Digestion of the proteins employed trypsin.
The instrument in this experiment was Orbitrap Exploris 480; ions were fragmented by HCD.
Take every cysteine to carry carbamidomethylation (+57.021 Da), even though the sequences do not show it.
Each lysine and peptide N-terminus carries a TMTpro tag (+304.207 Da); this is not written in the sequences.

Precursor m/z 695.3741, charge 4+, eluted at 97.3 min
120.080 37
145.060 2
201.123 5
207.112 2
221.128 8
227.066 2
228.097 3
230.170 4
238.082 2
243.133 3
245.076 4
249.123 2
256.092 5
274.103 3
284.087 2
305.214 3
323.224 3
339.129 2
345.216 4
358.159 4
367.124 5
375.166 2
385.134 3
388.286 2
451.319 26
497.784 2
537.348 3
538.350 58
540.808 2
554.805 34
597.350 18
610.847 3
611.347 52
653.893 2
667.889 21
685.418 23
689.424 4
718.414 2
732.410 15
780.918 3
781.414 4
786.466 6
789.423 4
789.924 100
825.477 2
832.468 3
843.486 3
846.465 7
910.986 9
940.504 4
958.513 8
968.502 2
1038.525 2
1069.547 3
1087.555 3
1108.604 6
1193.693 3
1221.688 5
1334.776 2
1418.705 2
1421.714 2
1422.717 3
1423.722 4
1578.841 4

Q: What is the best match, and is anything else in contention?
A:
* RLDFTGNLIEDIEDGTFSK [99%]

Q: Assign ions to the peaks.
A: 120.080 immonium F, 221.128 internal-FT-CO, 227.066 internal-ED-H2O, 243.133 internal-IE, 245.076 internal-ED, 249.123 internal-FT, 256.092 internal-DGT-H2O, 274.103 internal-DGT, 305.214 tag ion, 345.216 b3²⁺, 358.159 internal-IED, 451.319 y1, 497.784 b6²⁺, 538.350 y2, 554.805 b7²⁺, 611.347 b8²⁺, 667.889 b9²⁺, 685.418 y3, 689.424 b3, 732.410 b10²⁺, 780.918 b11-H2O²⁺, 781.414 b11-NH3²⁺, 786.466 y4, 789.924 b11²⁺, 825.477 y5-H2O, 843.486 y5, 846.465 b12²⁺, 910.986 b13²⁺, 940.504 y6-H2O, 958.513 y6, 968.502 b14²⁺, 1038.525 b16-H2O²⁺, 1069.547 y7-H2O, 1087.555 y7, 1108.604 b7, 1193.693 a8, 1221.688 b8, 1334.776 b9, 1578.841 b11

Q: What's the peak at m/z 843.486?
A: m/z 843.486: y5, the last 5 residues (GTFSK), charge 1+.

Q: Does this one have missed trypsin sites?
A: Yes, 1; the enzyme did not cut after R1.